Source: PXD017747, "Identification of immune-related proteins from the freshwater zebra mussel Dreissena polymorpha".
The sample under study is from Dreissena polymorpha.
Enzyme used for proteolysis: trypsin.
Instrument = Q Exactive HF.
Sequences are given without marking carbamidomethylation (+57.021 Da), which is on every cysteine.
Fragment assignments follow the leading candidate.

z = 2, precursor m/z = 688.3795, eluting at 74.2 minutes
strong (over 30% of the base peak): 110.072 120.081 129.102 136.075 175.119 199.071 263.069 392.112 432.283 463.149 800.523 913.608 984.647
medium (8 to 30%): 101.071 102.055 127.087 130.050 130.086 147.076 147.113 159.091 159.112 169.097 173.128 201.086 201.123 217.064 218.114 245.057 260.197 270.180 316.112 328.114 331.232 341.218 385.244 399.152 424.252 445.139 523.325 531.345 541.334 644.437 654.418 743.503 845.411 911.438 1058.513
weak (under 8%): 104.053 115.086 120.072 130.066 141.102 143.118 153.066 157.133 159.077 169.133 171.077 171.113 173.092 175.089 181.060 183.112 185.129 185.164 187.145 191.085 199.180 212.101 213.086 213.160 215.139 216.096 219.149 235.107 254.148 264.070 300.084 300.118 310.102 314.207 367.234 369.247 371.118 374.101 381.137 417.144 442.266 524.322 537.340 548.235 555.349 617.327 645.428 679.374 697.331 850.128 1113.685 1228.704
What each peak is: 102.06 immonium E | 104.05 immonium M | 129.10 y1-H2O | 130.09 y1-NH3 | 143.12 int. IG-CO | 147.11 y1 | 157.13 int. AI-CO | 171.11 int. IG | 173.09 int. TA | 173.13 int. VT-CO | 183.11 int. VT-H2O | 185.13 int. AI | 185.16 int. VI-CO | 199.07 b2-CH4SO | 201.09 int. EA | 201.12 int. VT | 213.16 int. VI | 245.06 b2-H2O | 260.20 y2 | 263.07 b2 | 270.18 int. IGV | 314.21 y3-NH3 | 316.11 int. DEA | 328.11 b3-CH4SO | 331.23 y3 | 341.22 int. AIGV | 369.25 int. GVIV | 374.10 b3-H2O | 385.24 int. IVTA | 392.11 b3 | 399.15 b4-CH4SO | 432.28 y4 | 445.14 b4-H2O | 463.15 b4 | 531.35 y5 | 644.44 y6 | 679.37 parent-H2O 2+ | 743.50 y7 | 800.52 y8 | 845.41 b8 | 913.61 y9 | 984.65 y10 | 1113.69 y11 | 1228.70 y12
Interpretation: M[Oxidation]DEAIGVIVTAIK
Assignment confidence: 0.99
Could also be: none close
Mods: oxidation on M1
Elemental formula: C60H106N14O20S
Error: +1.2 ppm
Bonds covered: 12 of 12
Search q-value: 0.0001
Measured neutral mass: 1374.744 Da